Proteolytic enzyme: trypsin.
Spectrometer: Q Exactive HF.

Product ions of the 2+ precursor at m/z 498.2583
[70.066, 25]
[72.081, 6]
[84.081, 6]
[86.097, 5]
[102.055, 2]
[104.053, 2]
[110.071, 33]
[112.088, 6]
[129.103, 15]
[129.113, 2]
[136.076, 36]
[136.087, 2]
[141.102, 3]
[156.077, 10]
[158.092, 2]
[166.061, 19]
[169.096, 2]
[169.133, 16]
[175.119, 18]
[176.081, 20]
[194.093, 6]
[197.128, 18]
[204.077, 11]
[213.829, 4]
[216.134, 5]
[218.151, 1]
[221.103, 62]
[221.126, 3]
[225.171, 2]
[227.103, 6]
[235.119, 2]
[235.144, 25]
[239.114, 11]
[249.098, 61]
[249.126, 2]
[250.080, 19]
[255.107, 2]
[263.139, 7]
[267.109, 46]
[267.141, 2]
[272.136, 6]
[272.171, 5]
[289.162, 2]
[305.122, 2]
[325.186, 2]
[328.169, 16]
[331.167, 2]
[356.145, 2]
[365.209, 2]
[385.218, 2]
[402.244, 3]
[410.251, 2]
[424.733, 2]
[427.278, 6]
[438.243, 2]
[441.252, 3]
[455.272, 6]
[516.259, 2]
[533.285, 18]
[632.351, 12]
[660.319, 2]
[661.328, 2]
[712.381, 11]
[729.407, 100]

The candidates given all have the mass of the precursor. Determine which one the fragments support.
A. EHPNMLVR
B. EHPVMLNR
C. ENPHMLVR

Option B, EHPVMLNR. Count of matched b and y ions: 6 for A, 8 for B and 2 for C.

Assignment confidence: secure
Matched peaks: y6 (729.407), b2-H2O (249.098), b2 (267.109), imm. H (110.071), imm. P (70.066), y1 (175.119), y4 (533.285), internal-PV (197.128), internal-PV-CO (169.133), internal-PVM (328.169), y5 (632.351), a2 (239.114), y6-NH3 (712.381), y2-NH3 (272.136), imm. V (72.081), imm. R-NH3 (112.088), imm. L/I (86.097), y3 (402.244), internal-PVML (441.252), internal-HP (235.119), y6^2+ (365.209), y2 (289.162), imm. R (129.113), y1-NH3 (158.092), y3-NH3 (385.218), a1 (102.055), y4-NH3 (516.259), imm. M (104.053)